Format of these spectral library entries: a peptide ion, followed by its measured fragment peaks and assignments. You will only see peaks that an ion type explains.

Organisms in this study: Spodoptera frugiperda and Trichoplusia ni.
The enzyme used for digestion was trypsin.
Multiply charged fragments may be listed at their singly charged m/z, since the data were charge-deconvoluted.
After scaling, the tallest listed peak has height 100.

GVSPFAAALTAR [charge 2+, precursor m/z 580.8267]
120.081 13 imm(F)
129.102 22 a2
157.097 27 b2
175.119 4 y1
185.092 12 internal SP
217.133 26 internal PF-CO
244.129 6 b3
245.129 18 internal PF
316.165 6 internal PFA
332.160 4 internal SPF
460.289 11 y4
502.782 6 y10^2+
531.326 19 y5
602.361 50 y6
673.398 85 y7
820.470 56 y8
917.523 100 y9
1004.551 15 y10
Reliability: secure

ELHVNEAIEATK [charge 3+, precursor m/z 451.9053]
129.102 32 y1-H2O
130.087 24 y1-NH3
147.113 46 y1
201.088 6 internal EA
215.140 10 a2
230.150 9 y2-H2O
237.133 5 internal HV
240.132 6 b4^2+
243.135 12 b2
248.161 54 y2
314.171 10 internal EAI
319.197 47 y3
352.670 12 b6-H2O^2+
362.184 33 b3-H2O
380.194 26 b3
430.230 41 y4-H2O
448.241 98 y4
461.250 33 b4-H2O
561.325 100 y5
575.299 54 b5-H2O
576.287 11 b5-NH3
593.307 11 b5
632.368 12 y6
704.337 66 b6-H2O
722.351 48 b6
775.375 18 b7-H2O
793.384 22 b7
Reliability: secure

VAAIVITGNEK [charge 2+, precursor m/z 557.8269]
129.102 4 y1-H2O
143.118 22 a2
147.112 9 y1
157.134 16 internal AI-CO
171.113 42 b2
185.128 9 internal AI
185.165 4 internal IV-CO
213.160 5 internal IV
242.150 49 b3
256.165 10 internal AAI
284.196 4 internal AIV
327.238 16 a4
355.235 17 b4
447.221 19 y4
454.304 3 b5
548.269 37 y5
661.352 63 y6
760.422 100 y7
873.501 33 y8
944.543 56 y9
1015.574 16 y10
Reliability: secure